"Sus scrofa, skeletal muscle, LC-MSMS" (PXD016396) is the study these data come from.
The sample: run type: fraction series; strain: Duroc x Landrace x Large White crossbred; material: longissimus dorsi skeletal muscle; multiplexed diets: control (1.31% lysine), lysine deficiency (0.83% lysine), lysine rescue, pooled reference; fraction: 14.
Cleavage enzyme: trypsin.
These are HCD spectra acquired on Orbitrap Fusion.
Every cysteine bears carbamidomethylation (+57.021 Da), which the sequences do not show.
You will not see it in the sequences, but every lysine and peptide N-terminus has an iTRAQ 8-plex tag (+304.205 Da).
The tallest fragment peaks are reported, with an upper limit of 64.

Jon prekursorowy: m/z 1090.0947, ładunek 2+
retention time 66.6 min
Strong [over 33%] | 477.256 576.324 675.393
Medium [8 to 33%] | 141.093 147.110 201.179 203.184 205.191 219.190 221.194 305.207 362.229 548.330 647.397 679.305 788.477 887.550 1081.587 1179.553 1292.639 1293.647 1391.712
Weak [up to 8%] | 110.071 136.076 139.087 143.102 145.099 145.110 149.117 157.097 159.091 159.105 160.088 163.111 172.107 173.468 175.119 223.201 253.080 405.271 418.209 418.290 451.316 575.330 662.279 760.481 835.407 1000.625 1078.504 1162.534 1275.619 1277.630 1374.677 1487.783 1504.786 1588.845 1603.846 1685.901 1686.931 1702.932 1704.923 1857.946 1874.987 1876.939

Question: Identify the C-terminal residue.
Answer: Asparagine, written N.

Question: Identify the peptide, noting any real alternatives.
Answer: GDVVIVLTGWRPGSGFTN [0.99]

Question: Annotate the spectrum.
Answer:
Imm-W: 159.091
b1: 362.229
b2: 477.256
a3: 548.330
b3: 576.324
a4: 647.397
y7-NH3: 662.279
b4: 675.393
y7: 679.305
a5: 760.481
b5: 788.477
y8: 835.407
b6: 887.550
b7: 1000.625
y10: 1078.504
precursor-NH3++: 1081.587
y11-NH3: 1162.534
y11: 1179.553
y12-NH3: 1275.619
y12: 1292.639
y12 13C: 1293.647
y13-NH3: 1374.677
y13: 1391.712
y14-NH3: 1487.783
y14: 1504.786
y15: 1603.846
y16-NH3: 1685.901
y16: 1702.932

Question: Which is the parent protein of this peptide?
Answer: Pyruvate kinase (PKM, A0A0B8S031), residues 506 to 523.